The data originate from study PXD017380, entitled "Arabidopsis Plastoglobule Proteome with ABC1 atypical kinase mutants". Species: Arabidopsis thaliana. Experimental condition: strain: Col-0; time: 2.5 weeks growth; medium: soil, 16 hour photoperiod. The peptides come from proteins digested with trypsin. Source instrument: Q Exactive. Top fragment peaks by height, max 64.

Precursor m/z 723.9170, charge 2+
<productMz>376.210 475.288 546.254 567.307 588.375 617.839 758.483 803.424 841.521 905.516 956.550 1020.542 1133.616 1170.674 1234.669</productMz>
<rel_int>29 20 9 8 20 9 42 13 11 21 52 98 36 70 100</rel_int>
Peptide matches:
#1 VITLDM(ox)GLLVAGTK 99%
PTMs: oxidation on M6
Elemental formula: C64H115N15O20S
Precursor mass error: +2.1 ppm
Explained intensity: 79%
Cleavages seen: 7 of 13
Neutral mass: 1445.819 Da
Residues the ladder does not order: V1-I2, G7-L8, V10-K14
Identified fragments: 1234.67 is y12+, 1020.54 is y10+, 1170.67 is y12-CH4SO+, 758.48 is y8+, 1133.62 is y11+, 905.52 is y9+, 475.29 is y5+, 588.38 is y6+, 617.84 is y12++, 567.31 is y11++